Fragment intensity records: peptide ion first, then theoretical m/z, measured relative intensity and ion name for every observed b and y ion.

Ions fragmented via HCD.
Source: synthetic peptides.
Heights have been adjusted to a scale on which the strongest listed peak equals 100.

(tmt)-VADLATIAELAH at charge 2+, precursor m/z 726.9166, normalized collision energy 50
156.077 100 y1
227.114 16 y2
329.239 24 b1
400.276 12 b2
515.303 87 b3
628.387 30 b4
699.424 25 b5
800.472 15 b6
913.556 1 b7

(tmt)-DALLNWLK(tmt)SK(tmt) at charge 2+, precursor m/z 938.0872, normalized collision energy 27
345.197 15 b1
376.276 11 y1
416.234 12 b2
463.308 17 y2
529.318 21 b3
560.368 5 y5²⁺
642.402 29 b4
706.937 5 b8²⁺
750.453 9 b9²⁺
756.445 18 b5
765.992 100 y9²⁺
820.566 17 y3
933.650 14 y4
942.525 13 b6
1055.609 13 b7
1119.729 10 y5
1233.772 11 y6
1346.856 5 y7
1530.977 6 y9

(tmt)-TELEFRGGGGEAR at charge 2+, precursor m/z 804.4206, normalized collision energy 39
175.119 56 y1
246.156 100 y2
331.218 16 b1
375.199 3 y3
453.731 16 y9²⁺
460.260 30 b2
489.242 3 y5
503.282 2 b6²⁺
546.263 4 y6
573.345 16 b3
574.794 21 y11²⁺
603.284 25 y7
617.325 4 b10²⁺
639.315 5 y12²⁺
681.846 13 b11²⁺
702.387 28 b4
717.365 14 b12²⁺
849.456 8 b5
906.454 7 y9
1005.557 3 b6
1233.642 4 b10
1362.685 15 b11
1433.722 7 b12

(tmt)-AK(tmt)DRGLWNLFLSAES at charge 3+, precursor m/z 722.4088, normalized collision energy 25
106.050 8 y1
235.092 29 y2
306.130 12 y3
387.250 21 b3²⁺
393.162 21 y4
506.246 12 y5
643.393 4 b7²⁺
653.314 8 y6
700.414 12 b8²⁺
756.956 29 b9²⁺
830.490 67 b10²⁺
887.032 100 b11²⁺
930.548 63 b12²⁺
966.067 83 b13²⁺
1030.588 12 b14²⁺

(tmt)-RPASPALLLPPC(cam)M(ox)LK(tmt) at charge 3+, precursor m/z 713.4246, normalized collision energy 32
376.276 7 y1
386.271 2 b1
398.717 2 y4²⁺
405.245 5 b6²⁺
447.243 11 y5²⁺
461.787 32 b7²⁺
489.360 4 y2
495.769 100 y6²⁺
518.329 83 b8²⁺
552.311 2 y7²⁺
574.871 55 b9²⁺
623.398 5 b10²⁺
636.395 2 y3
796.426 3 y4
809.483 3 b6
893.479 14 y5
922.567 11 b7
990.531 38 y6
1035.651 18 b8
1103.615 2 y7
1148.735 36 b9

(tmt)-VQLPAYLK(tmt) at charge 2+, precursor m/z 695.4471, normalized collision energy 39
329.239 56 b1
376.276 40 y1
457.297 100 b2
489.360 25 y2
570.381 37 b3
652.423 17 y3
723.460 10 y4
738.471 12 b5
820.513 85 y5
901.534 8 b6
933.597 14 y6
1061.656 15 y7

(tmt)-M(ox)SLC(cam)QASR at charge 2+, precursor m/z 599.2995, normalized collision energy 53
175.119 100 y1
262.151 18 y2
333.188 16 y3
377.206 5 b1
461.247 17 y4
464.238 14 b2
577.322 10 b3
621.277 11 y5
734.361 47 y6
821.393 31 y7

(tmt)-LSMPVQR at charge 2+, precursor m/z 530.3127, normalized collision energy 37
175.119 99 y1
303.178 5 y2
343.254 34 b1
430.286 33 b2
499.299 19 y4
561.327 100 b3
630.339 8 y5
658.380 11 b4
717.371 36 y6
757.448 35 b5
885.507 15 b6

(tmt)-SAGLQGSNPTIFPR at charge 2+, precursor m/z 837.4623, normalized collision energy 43
175.119 51 y1
272.172 62 y2
317.202 83 b1
388.239 49 b2
419.240 28 y3
445.261 100 b3
532.324 14 y4
558.345 65 b4
633.372 3 y5
686.403 46 b5
730.425 26 y6
743.425 24 b6
830.457 20 b7
844.468 5 y7
931.500 3 y8
944.500 42 b8
988.521 11 y9
1041.553 2 b9
1116.580 6 y10
1142.600 3 b10
1229.664 2 y11
1286.685 5 y12
1357.722 4 y13
1499.806 2 b13

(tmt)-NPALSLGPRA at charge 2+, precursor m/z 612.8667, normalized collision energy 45
246.156 2 y2
343.209 15 y3
344.213 100 b1
400.230 15 y4
441.266 15 b2
512.303 56 b3
513.314 19 y5
568.343 2 b9²⁺
600.346 14 y6
625.387 38 b4
712.419 45 b5
713.430 25 y7
784.468 8 y8
825.503 7 b6
881.520 55 y9
882.525 28 b7

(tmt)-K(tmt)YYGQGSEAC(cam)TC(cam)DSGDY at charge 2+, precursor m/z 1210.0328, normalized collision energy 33
182.081 2 y1
297.108 3 y2
441.162 3 y4
556.189 2 y5
587.428 26 b1
686.369 33 b8²⁺
716.219 7 y6
721.888 29 b9²⁺
750.491 14 b2
801.903 34 b10²⁺
817.267 5 y7
852.427 18 b11²⁺
913.555 17 b3
932.442 12 b12²⁺
970.576 10 b4
977.298 3 y8
989.956 100 b13²⁺
1033.472 19 b14²⁺
1061.982 11 b15²⁺
1098.635 20 b5
1119.496 59 b16²⁺
1242.688 10 b7
1371.731 22 b8
1442.768 14 b9
1602.799 4 b10

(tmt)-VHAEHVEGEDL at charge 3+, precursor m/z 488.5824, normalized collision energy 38
132.102 27 y1
233.652 4 b2²⁺
247.129 11 y2
329.239 7 b1
333.692 7 b4²⁺
402.222 100 b5²⁺
451.756 15 b6²⁺
466.298 12 b2
516.277 18 b7²⁺
537.335 12 b3
544.788 12 b8²⁺
609.309 5 b9²⁺
666.377 42 b4
666.823 7 b10²⁺
803.436 8 b5
902.505 1 b6

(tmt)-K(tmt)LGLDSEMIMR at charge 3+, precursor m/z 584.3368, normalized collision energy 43
175.119 91 y1
294.218 26 b1²⁺
306.159 12 y2
350.760 11 b2²⁺
379.270 22 b3²⁺
419.243 7 y3
435.812 9 b4²⁺
493.326 77 b5²⁺
536.842 33 b6²⁺
550.284 21 y4
601.363 100 b7²⁺
666.883 22 b8²⁺
679.327 4 y5
723.426 3 b9²⁺
766.359 41 y6
788.946 3 b10²⁺
881.386 7 y7
985.645 2 b5
1051.491 8 y9
1164.575 9 y10
1201.719 3 b7

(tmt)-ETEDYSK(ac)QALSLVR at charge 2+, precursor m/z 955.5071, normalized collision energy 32
175.119 70 y1
274.187 9 y2
359.213 72 b1
387.271 10 y3
460.260 20 b2
474.303 16 y4
562.769 3 b7²⁺
587.388 8 y5
589.303 25 b3
626.798 5 b8²⁺
658.425 14 y6
662.317 19 b9²⁺
704.330 100 b4
786.483 11 y7
867.393 26 b5
954.425 25 b6
1043.621 14 y9
1124.531 13 b7
1206.684 35 y10
1252.589 8 b8
1321.711 6 y11